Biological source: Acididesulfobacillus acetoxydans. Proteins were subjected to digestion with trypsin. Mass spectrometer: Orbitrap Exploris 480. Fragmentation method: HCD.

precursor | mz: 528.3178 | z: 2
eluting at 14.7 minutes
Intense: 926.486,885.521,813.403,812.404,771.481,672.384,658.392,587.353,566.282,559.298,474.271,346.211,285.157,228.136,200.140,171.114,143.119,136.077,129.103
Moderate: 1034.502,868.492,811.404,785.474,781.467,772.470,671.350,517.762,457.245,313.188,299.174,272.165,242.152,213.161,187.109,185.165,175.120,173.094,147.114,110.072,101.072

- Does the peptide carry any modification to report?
  No reportable modification.

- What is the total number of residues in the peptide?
  Number of residues: 10.

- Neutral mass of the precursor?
  From (m/z − 1.00728) × 2 we get 1054.621 Da.

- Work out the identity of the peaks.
  101.072 → immonium Q
129.103 → y1-H2O
143.119 → a2
147.114 → y1
171.114 → b2
200.140 → internal-NL-CO
228.136 → internal-NL
242.152 → internal-LQ
285.157 → b3
299.174 → internal-NLA
313.188 → internal-ALQ
346.211 → y3
457.245 → y4-NH3
474.271 → y4
587.353 → y5
658.392 → y6
771.481 → y7
781.467 → b8
868.492 → y8-NH3
885.521 → y8

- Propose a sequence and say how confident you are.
  AVNLALQAQK
ID confidence: 99%